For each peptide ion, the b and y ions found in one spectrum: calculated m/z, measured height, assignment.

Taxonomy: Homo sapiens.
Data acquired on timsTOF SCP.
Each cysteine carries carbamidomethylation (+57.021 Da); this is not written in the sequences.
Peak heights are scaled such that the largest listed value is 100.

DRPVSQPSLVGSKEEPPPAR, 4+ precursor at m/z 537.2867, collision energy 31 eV
278.148 (I=64) "b5^2"
343.209 (I=37) "y3"
369.188 (I=75) "b3"
390.704 (I=60) "b7^2"
440.262 (I=52) "y4"
462.251 (I=67) "y8^2"
468.257 (I=100) "b4"
537.314 (I=77) "y5"
583.812 (I=60) "y11^2"
640.354 (I=77) "y12^2"
666.357 (I=46) "y6"
676.370 (I=65) "b13^2"
683.347 (I=78) "b6"
683.870 (I=73) "y13^2"
795.400 (I=65) "y7"
1010.527 (I=49) "y9"
1067.548 (I=59) "y10"

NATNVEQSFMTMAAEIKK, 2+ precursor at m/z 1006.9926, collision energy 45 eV
287.135 (I=99) "b3"
388.292 (I=77) "y3"
401.178 (I=40) "b4"
500.246 (I=68) "b5"
517.334 (I=75) "y4"
588.372 (I=63) "y5"
629.289 (I=54) "b6"
659.409 (I=71) "y6"
757.348 (I=34) "b7"
790.449 (I=15) "y7"
844.380 (I=100) "b8"
891.497 (I=73) "y8"
1169.606 (I=76) "y10"
1256.638 (I=32) "y11"

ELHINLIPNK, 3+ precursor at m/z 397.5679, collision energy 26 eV
261.156 (I=48) "y2"
358.208 (I=100) "y3"
380.193 (I=66) "b3"
471.293 (I=37) "y4"
474.785 (I=46) "y8^2"
493.277 (I=86) "b4"
607.320 (I=92) "b5"
698.420 (I=21) "y6"
720.404 (I=36) "b6"

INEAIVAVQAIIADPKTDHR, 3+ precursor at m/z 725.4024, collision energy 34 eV
312.178 (I=90) "y2"
357.177 (I=82) "b3"
428.214 (I=100) "b4"
528.253 (I=50) "y4"
541.298 (I=61) "b5"
583.320 (I=98) "y10^2"
618.838 (I=63) "y11^2"
640.366 (I=37) "b6"
682.868 (I=18) "y12^2"
711.404 (I=67) "b7"
732.402 (I=99) "y13^2"
753.400 (I=86) "y6"
767.920 (I=77) "y14^2"
817.455 (I=67) "y15^2"
868.427 (I=46) "y7"
873.997 (I=81) "y16^2"
874.501 (I=72) "b17^2"
909.515 (I=62) "y17^2"
939.464 (I=8) "y8"
974.037 (I=68) "y18^2"
1031.058 (I=53) "y19^2"
1052.548 (I=59) "y9"
1165.632 (I=16) "y10"
1236.670 (I=56) "y11"

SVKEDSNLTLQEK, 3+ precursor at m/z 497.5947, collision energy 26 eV
259.153 (I=66) "y4^2"
380.677 (I=76) "b7^2"
404.214 (I=57) "y3"
487.743 (I=50) "b9^2"
517.298 (I=72) "y4"
524.269 (I=62) "y9^2"
559.272 (I=47) "b5"
618.346 (I=100) "y5"
646.304 (I=70) "b6"
652.838 (I=83) "y11^2"
731.430 (I=30) "y6"
760.347 (I=35) "b7"
873.431 (I=40) "b8"
1047.532 (I=6) "y9"
1176.574 (I=46) "y10"

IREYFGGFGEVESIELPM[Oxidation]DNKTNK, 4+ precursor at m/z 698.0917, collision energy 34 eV
482.232 (I=83) "y8^2"
514.253 (I=64) "b9^2"
538.774 (I=24) "y9^2"
603.295 (I=68) "y10^2"
604.341 (I=39) "y5"
659.837 (I=74) "y11^2"
703.353 (I=87) "y12^2"
709.367 (I=62) "b5"
766.388 (I=18) "b6"
767.875 (I=79) "y13^2"
817.409 (I=100) "y14^2"
823.410 (I=29) "b7"
857.410 (I=16) "b15^2"
963.456 (I=29) "y8"
970.478 (I=7) "b8"
1076.541 (I=37) "y9"
1156.542 (I=7) "b10"
1205.583 (I=20) "y10"